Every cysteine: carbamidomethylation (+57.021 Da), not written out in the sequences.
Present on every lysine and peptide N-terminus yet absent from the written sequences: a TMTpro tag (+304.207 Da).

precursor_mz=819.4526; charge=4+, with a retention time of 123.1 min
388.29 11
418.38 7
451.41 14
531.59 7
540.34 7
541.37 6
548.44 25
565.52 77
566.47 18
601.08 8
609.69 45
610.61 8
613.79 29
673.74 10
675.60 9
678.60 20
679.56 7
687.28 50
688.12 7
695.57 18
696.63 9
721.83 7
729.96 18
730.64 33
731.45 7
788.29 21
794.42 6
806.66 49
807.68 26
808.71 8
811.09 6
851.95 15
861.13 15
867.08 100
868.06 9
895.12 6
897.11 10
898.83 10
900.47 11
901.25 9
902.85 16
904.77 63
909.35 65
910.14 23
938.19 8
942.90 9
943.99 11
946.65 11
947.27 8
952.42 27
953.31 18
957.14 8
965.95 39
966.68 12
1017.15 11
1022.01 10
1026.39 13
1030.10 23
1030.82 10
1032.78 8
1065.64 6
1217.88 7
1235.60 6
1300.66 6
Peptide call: LLGSMPENAQIDDDVFDKINK
Estimated probability: 99%
Mods: only the fixed ones
Cleavages seen: 15 of 20
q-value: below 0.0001
Protein: Condensin complex subunit 3 (NCAPG, Q9BPX3)
Position in protein: 125-145
Organism: Homo sapiens
Identified fragments:
388.29 11 n/a
418.38 7 b1+
451.41 14 y1+
531.59 7 b2+
540.34 7 n/a
541.37 6 n/a
548.44 25 y2-NH3+
565.52 77 y2+
566.47 18 y2+ isotope
601.08 8 n/a
609.69 45 b9++
610.61 8 n/a
613.79 29 y5++
673.74 10 b10++
675.60 9 b4+
678.60 20 y3+
679.56 7 y3+ isotope
687.28 50 n/a
688.12 7 n/a
695.57 18 n/a
696.63 9 n/a
721.83 7 n/a
729.96 18 b11++
730.64 33 n/a
731.45 7 n/a
788.29 21 n/a
794.42 6 n/a
806.66 49 b5+
807.68 26 b5+ isotope
808.71 8 n/a
811.09 6 n/a
851.95 15 y9++
861.13 15 n/a
867.08 100 n/a
868.06 9 n/a
895.12 6 n/a
897.11 10 n/a
898.83 10 n/a
900.47 11 n/a
901.25 9 n/a
902.85 16 b14++
904.77 63 n/a
909.35 65 y10++
910.14 23 n/a
938.19 8 n/a
942.90 9 n/a
943.99 11 n/a
946.65 11 n/a
947.27 8 n/a
952.42 27 b15++
953.31 18 n/a
957.14 8 n/a
965.95 39 y11++
966.68 12 n/a
1017.15 11 n/a
1022.01 10 n/a
1026.39 13 n/a
1030.10 23 n/a
1030.82 10 n/a
1032.78 8 b7+
1065.64 6 n/a
1217.88 7 b9+
1235.60 6 y16++
1300.66 6 y17++

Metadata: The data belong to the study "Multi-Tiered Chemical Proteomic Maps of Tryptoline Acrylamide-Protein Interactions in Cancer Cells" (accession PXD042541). The sample material stems from Homo sapiens. Human cancer cells treated with alkynylated stereoprobes; labelled proteins enriched and analysed by multiplexed chemoproteomic LC-MS/MS on Orbitrap Fusion/Eclipse. Experimental condition: strain: Ramos; material: cells. The peptides come from proteins digested with trypsin. Acquired with CID fragmentation. Expect fragment mass errors of up to 0.5 m/z.